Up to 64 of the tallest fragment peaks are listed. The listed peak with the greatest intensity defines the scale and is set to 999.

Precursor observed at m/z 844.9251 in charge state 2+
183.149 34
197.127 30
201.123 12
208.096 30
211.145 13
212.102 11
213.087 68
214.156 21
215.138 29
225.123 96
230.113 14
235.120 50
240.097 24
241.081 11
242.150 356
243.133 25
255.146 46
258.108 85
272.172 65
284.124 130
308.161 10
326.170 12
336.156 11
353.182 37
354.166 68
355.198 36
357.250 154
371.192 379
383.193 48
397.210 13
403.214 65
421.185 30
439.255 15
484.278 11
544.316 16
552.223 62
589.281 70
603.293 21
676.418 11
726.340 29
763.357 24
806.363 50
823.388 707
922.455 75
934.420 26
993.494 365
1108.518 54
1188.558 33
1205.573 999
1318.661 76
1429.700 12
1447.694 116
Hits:
* LQELPDAVPHGEMPR - 99%
Mods: none; Monoisotopic mass: 1687.8352 Da; Mass error: +0.3 ppm; Backbone bonds with an ion: 11 of 14; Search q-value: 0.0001; Organism: Homo sapiens; Observed mass: 1687.836 Da
Peak assignments: 183.149 = int LP-CO; 197.127 = int VP; 211.145 = int LP; 213.087 = int PD; 214.156 = a2; 215.138 = int EL-CO; 225.123 = b2-NH3; 230.113 = int QE-CO; 235.120 = int PH; 240.097 = int QE-H2O; 242.150 = b2; 243.133 = int EL; 255.146 = y2-NH3; 258.108 = int QE; 272.172 = y2; 284.124 = int PDA; 326.170 = int LPD; 353.182 = b3-H2O; 354.166 = b3-NH3; 371.192 = b3; 383.193 = int PDAV; 397.210 = int LPDA; 403.214 = y3; 421.185 = int PHGE; 484.278 = b4; 552.223 = int PHGEM; 589.281 = y5; 603.293 = y11++; 726.340 = y6; 806.363 = y7-NH3; 823.388 = y7; 922.455 = y8; 993.494 = y9; 1108.518 = y10; 1188.558 = y11-NH3; 1205.573 = y11; 1318.661 = y12; 1429.700 = y13-H2O; 1447.694 = y13

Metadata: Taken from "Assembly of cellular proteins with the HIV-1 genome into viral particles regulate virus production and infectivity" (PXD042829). The sample comes from Homo sapiens. Experimental condition: strain: SupT1; material: Flag immunoprecipitate from cell lysate. Peptides were generated by digestion with trypsin. These spectra were measured on Q Exactive. Charge deconvolution was applied to those fragments whose charge was readable.